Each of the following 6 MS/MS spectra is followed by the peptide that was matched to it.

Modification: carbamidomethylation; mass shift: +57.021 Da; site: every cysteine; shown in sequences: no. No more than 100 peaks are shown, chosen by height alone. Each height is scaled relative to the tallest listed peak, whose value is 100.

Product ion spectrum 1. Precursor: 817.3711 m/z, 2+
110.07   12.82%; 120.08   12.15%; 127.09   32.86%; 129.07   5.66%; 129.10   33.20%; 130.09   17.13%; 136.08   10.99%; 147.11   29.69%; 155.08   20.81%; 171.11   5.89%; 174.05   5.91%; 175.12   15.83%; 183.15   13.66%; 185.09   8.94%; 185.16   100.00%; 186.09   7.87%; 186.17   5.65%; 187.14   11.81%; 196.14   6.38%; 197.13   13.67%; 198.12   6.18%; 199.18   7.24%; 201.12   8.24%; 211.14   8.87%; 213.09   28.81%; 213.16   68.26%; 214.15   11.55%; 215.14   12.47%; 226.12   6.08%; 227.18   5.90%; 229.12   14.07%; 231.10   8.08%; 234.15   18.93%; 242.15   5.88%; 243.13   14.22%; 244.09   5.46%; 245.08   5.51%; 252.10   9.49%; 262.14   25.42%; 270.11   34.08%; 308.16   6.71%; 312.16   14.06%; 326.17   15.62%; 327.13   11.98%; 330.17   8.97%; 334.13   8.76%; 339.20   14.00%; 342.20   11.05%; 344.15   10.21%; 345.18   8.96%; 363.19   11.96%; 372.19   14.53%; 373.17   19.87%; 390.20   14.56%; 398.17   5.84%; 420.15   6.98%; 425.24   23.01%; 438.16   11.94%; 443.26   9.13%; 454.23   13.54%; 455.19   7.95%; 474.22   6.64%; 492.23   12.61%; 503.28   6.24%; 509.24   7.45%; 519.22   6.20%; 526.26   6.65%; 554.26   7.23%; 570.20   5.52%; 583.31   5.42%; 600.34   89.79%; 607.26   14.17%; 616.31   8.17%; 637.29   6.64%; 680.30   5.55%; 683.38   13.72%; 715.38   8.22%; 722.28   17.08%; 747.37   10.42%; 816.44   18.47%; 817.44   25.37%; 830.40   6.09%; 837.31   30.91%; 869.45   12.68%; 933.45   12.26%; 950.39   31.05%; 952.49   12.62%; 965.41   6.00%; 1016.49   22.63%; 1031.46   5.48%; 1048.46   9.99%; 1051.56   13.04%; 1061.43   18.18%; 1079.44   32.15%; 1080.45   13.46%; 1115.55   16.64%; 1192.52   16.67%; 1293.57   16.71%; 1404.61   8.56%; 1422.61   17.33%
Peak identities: 147.11 -> y1, 262.14 -> y2, 390.20 -> y3, 503.28 -> y4, 600.34 -> y5, 747.37 -> y6, 933.45 -> y7, 155.08 -> b2, 270.11 -> b3, 327.13 -> b4, 455.19 -> b5, 129.10 -> y1-18, 130.09 -> y1-17, 372.19 -> y3-18, 373.17 -> y3-17, 583.31 -> y5-17, 683.38 -> y6-64, 869.45 -> y7-64, 1016.49 -> y8-64, 1115.55 -> y9-64, 252.10 -> b3-18, 438.16 -> b5-17, 637.29 -> b7-64, 127.09 -> a2, 339.20 -> internal PLQ, 398.17 -> internal PDGQ, 454.23 -> internal PLQD
Putative IDs:
  GPDGQVM[Oxidation]WM[Oxidation]PLQDK, 99%

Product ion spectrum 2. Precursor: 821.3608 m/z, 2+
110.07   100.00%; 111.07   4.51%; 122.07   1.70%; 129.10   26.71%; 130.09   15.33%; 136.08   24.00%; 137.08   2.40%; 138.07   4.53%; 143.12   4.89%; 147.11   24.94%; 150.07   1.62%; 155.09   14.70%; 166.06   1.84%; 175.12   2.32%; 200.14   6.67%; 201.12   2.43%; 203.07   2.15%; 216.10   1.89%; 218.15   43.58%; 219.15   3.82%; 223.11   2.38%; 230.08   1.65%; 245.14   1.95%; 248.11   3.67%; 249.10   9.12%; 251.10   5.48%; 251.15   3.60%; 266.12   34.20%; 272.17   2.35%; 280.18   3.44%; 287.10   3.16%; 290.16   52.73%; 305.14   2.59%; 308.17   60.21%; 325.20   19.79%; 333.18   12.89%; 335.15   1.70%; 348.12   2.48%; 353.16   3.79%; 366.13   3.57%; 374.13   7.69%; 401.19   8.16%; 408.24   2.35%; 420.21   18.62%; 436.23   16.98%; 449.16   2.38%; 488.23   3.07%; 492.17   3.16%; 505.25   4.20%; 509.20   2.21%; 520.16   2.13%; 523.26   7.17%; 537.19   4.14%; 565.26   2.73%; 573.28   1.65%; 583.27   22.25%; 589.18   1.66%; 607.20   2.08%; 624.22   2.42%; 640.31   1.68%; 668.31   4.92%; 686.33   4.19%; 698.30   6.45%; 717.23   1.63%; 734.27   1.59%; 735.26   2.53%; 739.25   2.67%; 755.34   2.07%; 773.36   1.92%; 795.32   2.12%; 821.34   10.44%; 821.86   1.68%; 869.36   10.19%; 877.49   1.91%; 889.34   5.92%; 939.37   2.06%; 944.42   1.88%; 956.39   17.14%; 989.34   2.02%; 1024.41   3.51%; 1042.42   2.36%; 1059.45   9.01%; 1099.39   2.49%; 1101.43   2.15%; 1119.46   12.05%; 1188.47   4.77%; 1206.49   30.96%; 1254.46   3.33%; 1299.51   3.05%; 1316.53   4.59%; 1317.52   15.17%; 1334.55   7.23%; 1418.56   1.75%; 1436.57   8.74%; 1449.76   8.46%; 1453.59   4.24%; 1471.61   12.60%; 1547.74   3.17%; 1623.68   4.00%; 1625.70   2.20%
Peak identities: 147.11 -> y1, 218.15 -> y2, 333.18 -> y3, 420.21 -> y4, 583.27 -> y5, 698.30 -> y6, 869.36 -> y8, 956.39 -> y9, 1119.46 -> y10, 1206.49 -> y11, 1334.55 -> y12, 1471.61 -> y13, 308.17 -> b3, 436.23 -> b4, 523.26 -> b5, 686.33 -> b6, 773.36 -> b7, 944.42 -> b9, 1059.45 -> b10, 129.10 -> y1-18, 130.09 -> y1-17, 200.14 -> y2-18, 201.12 -> y2-17, 565.26 -> y5-18, 939.37 -> y9-17, 1188.47 -> y11-18, 1316.53 -> y12-18, 1317.52 -> y12-17, 1453.59 -> y13-18, 290.16 -> b3-18, 505.25 -> b5-18, 668.31 -> b6-18, 755.34 -> b7-18, 1042.42 -> b10-17, 143.12 -> a2, 280.18 -> a3, 408.24 -> a4, 203.07 -> internal SD, 216.10 -> internal QS, 223.11 -> internal SY-28, 230.08 -> internal ND, 251.10 -> internal SY, 251.15 -> internal LH, 266.12 -> internal HQ, 287.10 -> internal GND, 335.15 -> internal HQS-18, 348.12 -> internal DYS-18, 353.16 -> internal HQS, 366.13 -> internal DYS, 374.13 -> internal SGND, 110.07 -> H immonium, 136.08 -> Y immonium, 111.07 -> H immonium+i, 137.08 -> Y immonium+i, 219.15 -> y2+i
Putative IDs:
  GLHQSYSGNDYSDAK, 99%

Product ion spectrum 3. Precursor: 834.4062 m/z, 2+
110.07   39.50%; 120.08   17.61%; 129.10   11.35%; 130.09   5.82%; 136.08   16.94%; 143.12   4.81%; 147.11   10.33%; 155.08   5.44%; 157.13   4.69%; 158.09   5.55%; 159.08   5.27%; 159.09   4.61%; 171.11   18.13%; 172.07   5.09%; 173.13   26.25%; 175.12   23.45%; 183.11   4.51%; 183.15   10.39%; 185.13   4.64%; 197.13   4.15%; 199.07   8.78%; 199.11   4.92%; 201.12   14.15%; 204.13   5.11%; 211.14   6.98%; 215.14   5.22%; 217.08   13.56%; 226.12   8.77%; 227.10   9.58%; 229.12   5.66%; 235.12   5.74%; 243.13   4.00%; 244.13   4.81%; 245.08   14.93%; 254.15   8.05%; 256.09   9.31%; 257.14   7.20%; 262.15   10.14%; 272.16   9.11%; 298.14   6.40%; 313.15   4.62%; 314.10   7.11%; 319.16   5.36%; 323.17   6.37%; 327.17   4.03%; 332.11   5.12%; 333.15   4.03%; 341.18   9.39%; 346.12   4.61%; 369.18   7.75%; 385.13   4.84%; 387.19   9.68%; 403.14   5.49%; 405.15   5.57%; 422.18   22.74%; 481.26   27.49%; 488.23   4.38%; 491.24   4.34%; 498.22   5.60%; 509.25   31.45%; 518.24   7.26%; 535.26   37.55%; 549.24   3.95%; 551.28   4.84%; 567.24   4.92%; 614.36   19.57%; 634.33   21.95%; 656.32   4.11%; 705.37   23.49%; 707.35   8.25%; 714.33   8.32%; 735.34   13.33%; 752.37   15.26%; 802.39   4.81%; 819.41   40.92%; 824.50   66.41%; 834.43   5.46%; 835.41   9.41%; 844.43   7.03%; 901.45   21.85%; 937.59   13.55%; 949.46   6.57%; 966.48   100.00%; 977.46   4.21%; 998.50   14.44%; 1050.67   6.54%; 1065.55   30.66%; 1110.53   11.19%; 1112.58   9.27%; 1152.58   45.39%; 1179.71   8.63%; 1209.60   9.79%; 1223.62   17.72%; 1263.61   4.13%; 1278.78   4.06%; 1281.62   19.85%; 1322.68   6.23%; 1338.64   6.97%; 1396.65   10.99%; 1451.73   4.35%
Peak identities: 175.12 -> y1, 262.15 -> y2, 422.18 -> y3, 535.26 -> y4, 634.33 -> y5, 705.37 -> y6, 819.41 -> y7, 966.48 -> y8, 1065.55 -> y9, 1152.58 -> y10, 1281.62 -> y11, 1396.65 -> y12, 171.11 -> b2, 272.16 -> b3, 387.19 -> b4, 158.09 -> y1-17, 405.15 -> y3-17, 518.24 -> y4-17, 802.39 -> y7-17, 949.46 -> y8-17, 1263.61 -> y11-18, 254.15 -> b3-18, 369.18 -> b4-18, 498.22 -> b5-18, 143.12 -> a2, 159.08 -> internal GT, 199.07 -> internal TD-18, 217.08 -> internal TD, 245.08 -> internal DE, 314.10 -> internal DES-18, 332.11 -> internal DES, 333.15 -> internal FNA, 346.12 -> internal TDE, 403.14 -> internal GTDE, 120.08 -> F immonium
Putative IDs:
  LGTDESVFNAVLCSR, 99%

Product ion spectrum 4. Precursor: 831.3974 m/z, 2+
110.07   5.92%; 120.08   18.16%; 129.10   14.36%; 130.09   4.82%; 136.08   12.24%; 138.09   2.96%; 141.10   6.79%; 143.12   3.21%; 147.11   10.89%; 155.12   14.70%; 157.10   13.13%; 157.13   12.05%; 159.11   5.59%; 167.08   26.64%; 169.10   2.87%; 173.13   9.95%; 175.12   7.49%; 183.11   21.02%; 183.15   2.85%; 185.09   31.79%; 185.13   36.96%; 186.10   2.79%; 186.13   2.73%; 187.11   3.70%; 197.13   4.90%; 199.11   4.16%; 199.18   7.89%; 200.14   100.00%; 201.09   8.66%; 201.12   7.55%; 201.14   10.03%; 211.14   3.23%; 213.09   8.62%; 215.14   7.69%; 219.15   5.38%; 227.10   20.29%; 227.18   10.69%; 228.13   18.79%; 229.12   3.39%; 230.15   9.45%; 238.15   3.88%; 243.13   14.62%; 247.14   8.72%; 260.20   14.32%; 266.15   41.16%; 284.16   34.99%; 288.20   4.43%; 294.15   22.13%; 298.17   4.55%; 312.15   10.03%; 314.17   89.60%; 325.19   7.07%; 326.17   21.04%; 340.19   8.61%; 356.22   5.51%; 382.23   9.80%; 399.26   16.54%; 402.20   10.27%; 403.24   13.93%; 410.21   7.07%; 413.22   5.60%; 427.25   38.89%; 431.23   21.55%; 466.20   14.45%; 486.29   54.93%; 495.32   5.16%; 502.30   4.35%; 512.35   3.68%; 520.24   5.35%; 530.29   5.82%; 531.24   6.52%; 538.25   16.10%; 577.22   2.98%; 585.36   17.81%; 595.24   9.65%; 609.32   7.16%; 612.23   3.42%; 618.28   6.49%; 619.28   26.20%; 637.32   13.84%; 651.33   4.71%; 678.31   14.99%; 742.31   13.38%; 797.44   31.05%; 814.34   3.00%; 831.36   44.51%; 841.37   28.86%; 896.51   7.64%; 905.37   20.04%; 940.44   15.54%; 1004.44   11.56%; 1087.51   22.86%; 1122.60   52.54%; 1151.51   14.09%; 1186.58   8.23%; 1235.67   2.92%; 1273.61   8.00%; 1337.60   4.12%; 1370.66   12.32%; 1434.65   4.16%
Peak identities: 147.11 -> y1, 294.15 -> y2, 466.20 -> y4, 595.24 -> y5, 742.31 -> y6, 905.37 -> y7, 1004.44 -> y8, 1151.51 -> y9, 1337.60 -> y11, 1434.65 -> y12, 228.13 -> b2, 325.19 -> b3, 129.10 -> y1-18, 130.09 -> y1-17, 230.15 -> y2-64, 402.20 -> y4-64, 531.24 -> y5-64, 577.22 -> y5-18, 678.31 -> y6-64, 841.37 -> y7-64, 940.44 -> y8-64, 1087.51 -> y9-64, 1186.58 -> y10-64, 1273.61 -> y11-64, 1370.66 -> y12-64, 200.14 -> a2, 266.15 -> internal PSV-18, 284.16 -> internal PSV, 298.17 -> internal LPS, 431.23 -> internal PSVF, 530.29 -> internal PSVFV, 120.08 -> F immonium, 136.08 -> Y immonium, 201.14 -> a2+i
Putative IDs:
  NLPSVFVYFEGDM[Oxidation]K, 99%

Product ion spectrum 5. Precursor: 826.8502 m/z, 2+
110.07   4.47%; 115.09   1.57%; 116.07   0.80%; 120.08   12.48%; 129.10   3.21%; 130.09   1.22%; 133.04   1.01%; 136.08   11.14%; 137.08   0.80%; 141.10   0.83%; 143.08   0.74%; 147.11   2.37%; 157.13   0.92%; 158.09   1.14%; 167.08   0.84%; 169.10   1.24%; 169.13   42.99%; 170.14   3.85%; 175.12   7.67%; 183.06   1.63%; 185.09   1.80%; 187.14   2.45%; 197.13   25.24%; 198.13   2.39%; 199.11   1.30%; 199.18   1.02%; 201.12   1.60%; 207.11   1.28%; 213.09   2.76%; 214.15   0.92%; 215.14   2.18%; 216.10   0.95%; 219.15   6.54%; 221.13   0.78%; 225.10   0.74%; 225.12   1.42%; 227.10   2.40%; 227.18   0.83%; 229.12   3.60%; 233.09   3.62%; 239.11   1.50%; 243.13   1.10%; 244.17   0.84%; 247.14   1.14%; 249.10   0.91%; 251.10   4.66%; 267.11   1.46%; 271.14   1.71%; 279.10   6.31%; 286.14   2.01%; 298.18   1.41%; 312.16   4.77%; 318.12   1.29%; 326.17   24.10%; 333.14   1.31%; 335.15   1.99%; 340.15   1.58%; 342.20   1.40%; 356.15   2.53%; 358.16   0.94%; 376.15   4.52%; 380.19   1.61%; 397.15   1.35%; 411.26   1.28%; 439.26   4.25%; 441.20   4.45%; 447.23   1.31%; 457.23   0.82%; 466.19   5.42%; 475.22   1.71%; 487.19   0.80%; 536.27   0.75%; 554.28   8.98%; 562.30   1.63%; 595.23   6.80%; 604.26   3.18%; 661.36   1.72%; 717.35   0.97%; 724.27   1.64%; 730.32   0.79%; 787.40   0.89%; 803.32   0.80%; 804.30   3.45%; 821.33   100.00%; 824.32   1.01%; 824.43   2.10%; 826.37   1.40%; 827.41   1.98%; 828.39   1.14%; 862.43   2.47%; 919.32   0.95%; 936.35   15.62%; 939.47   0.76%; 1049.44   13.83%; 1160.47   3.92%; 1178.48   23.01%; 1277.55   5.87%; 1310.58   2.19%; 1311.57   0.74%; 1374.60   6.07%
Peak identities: 175.12 -> y1, 335.15 -> y2, 466.19 -> y3, 595.23 -> y4, 724.27 -> y5, 821.33 -> y6, 936.35 -> y7, 1049.44 -> y8, 1178.48 -> y9, 1277.55 -> y10, 1374.60 -> y11, 279.10 -> b2, 376.15 -> b3, 475.22 -> b4, 604.26 -> b5, 717.35 -> b6, 158.09 -> y1-17, 318.12 -> y2-17, 803.32 -> y6-18, 804.30 -> y6-17, 919.32 -> y7-17, 1160.47 -> y9-18, 251.10 -> a2, 447.23 -> a4, 169.13 -> internal PV-28, 185.09 -> internal DP-28, 197.13 -> internal PV, 199.11 -> internal PE-28, 201.12 -> internal VE-28, 213.09 -> internal DP, 215.14 -> internal EL-28, 225.12 -> internal EL-18, 227.10 -> internal PE, 229.12 -> internal VE, 243.13 -> internal EL, 312.16 -> internal DPV, 326.17 -> internal PVE, 340.15 -> internal ELD-18, 342.20 -> internal VEL, 356.15 -> internal PEE, 358.16 -> internal ELD, 439.26 -> internal PVEL, 441.20 -> internal DPVE, 457.23 -> internal VELD, 487.19 -> internal PEEM, 554.28 -> internal PVELD, 133.04 -> C(cam) immonium, 136.08 -> Y immonium, 137.08 -> Y immonium+i, 170.14 -> internal PV-28+i, 198.13 -> internal PV+i
Putative IDs:
  YDPVELDPEEMCR, 99%

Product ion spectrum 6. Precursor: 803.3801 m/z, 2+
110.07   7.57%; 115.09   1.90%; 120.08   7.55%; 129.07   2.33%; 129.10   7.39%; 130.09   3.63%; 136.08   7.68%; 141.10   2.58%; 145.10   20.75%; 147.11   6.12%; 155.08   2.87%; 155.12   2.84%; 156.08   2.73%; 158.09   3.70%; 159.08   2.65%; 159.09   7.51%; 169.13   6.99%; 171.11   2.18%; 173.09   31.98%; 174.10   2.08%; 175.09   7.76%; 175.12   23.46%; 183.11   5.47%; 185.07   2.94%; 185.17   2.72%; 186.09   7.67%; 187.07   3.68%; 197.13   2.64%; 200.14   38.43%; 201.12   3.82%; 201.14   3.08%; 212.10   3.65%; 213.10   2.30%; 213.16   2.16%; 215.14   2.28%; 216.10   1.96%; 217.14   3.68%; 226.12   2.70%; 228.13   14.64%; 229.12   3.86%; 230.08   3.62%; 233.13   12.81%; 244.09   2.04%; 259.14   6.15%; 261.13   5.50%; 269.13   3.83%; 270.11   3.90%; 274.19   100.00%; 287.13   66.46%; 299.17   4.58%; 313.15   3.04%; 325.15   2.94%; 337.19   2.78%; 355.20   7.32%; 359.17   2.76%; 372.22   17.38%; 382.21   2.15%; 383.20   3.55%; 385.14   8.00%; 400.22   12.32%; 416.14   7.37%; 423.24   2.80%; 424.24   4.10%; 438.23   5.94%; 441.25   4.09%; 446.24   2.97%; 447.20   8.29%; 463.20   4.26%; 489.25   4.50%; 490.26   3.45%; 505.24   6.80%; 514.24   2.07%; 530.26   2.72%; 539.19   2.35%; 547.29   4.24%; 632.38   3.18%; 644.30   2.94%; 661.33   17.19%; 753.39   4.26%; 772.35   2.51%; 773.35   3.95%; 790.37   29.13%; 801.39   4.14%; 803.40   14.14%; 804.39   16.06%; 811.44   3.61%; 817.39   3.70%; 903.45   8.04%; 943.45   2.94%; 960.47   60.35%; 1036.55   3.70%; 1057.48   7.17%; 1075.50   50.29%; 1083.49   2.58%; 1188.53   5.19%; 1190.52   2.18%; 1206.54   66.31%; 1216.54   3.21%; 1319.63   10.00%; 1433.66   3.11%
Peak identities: 175.12 -> y1, 274.19 -> y2, 446.24 -> y4, 547.29 -> y5, 661.33 -> y6, 790.37 -> y7, 903.45 -> y8, 960.47 -> y9, 1075.50 -> y10, 1206.54 -> y11, 1319.63 -> y12, 1433.66 -> y13, 173.09 -> b2, 287.13 -> b3, 400.22 -> b4, 158.09 -> y1-17, 530.26 -> y5-17, 644.30 -> y6-17, 772.35 -> y7-18, 943.45 -> y9-17, 1188.53 -> y11-18, 155.08 -> b2-18, 269.13 -> b3-18, 270.11 -> b3-17, 382.21 -> b4-18, 514.24 -> b5-17, 145.10 -> a2, 259.14 -> a3, 372.22 -> a4, 159.08 -> internal TG, 171.11 -> internal GI, 186.09 -> internal AN, 200.14 -> internal NI-28, 216.10 -> internal NT, 228.13 -> internal NI, 244.09 -> internal EN, 299.17 -> internal ANI, 359.17 -> internal NIM, 174.10 -> b2+i, 201.14 -> internal NI-28+i
Putative IDs:
  TANIMDGIENTGDVR, 99%

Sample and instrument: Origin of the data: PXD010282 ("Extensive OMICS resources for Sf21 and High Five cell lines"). Species in the dataset: Spodoptera frugiperda and Trichoplusia ni. Protein digestion was performed with trypsin. Charge deconvolution was applied to those fragments whose charge was readable.